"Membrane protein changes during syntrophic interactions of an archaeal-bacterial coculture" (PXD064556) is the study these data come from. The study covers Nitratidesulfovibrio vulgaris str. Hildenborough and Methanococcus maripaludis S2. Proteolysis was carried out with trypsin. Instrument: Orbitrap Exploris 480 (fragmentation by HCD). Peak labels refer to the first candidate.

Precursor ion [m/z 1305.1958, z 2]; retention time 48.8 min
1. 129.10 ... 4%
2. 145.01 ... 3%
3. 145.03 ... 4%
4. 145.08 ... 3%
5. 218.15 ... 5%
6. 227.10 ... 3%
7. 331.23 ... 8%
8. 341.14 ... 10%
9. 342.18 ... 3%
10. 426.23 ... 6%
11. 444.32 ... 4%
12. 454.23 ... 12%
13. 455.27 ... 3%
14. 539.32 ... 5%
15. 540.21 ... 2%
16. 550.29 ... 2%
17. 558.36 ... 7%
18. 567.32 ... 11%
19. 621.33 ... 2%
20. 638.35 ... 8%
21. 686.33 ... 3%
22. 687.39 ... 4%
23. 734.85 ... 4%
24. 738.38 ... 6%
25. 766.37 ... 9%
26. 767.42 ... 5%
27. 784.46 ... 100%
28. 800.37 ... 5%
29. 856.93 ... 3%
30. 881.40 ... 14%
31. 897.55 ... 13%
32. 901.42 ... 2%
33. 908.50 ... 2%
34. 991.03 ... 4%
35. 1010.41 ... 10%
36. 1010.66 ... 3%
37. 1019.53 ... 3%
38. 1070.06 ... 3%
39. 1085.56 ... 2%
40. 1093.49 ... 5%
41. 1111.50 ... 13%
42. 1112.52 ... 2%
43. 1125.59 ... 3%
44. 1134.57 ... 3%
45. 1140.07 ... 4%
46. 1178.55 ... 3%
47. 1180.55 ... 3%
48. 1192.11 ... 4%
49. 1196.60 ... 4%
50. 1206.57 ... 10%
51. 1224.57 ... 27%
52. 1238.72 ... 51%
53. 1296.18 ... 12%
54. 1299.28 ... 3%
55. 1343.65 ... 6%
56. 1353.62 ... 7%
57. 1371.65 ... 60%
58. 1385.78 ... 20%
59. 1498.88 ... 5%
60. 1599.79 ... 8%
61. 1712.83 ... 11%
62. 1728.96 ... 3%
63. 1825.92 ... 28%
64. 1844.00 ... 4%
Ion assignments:
  218.15 y2
  331.23 y3
  444.32 y4
  558.36 y5
  687.39 y6
  784.46 y7
  897.55 y8
  1238.72 y11
  1385.78 y12
  1498.88 y13
  1728.96 y15
  1844.00 y16
  991.03 y17^2
  1019.53 y18^2
  1070.06 y19^2
  1134.57 y20^2
  1192.11 y21^2
  766.37 b7
  881.40 b8
  1111.50 b10
  1224.57 b11
  1371.65 b12
  686.33 b12^2
  734.85 b13^2
  800.37 b14^2
  1712.83 b15
  856.93 b15^2
  1825.92 b16
  1140.07 b20^2
  1196.60 b21^2
  129.10 y1-H2O
  767.42 y7-NH3
  1125.59 y20-H2O^2
  1093.49 b10-H2O
  1206.57 b11-H2O
  1353.62 b12-H2O
  738.38 a7
  1343.65 a12
  1296.18 precursor-H2O^2
  227.10 internal PE
  341.14 internal PEN
  342.18 internal PML
  454.23 internal IPEN
  455.27 internal PMLI
  567.32 internal PENLL
  638.35 internal PENLLA
Peptide call: LLDETGHDETLFPMLIPENLLAK [0.90]
Formula: C118H189N27O37S; Bond coverage: 19 of 22; Taxon: Methanococcus maripaludis; Observed mass: 2608.377 Da; Residues whose order the peaks leave open: E9-T10, A22-K23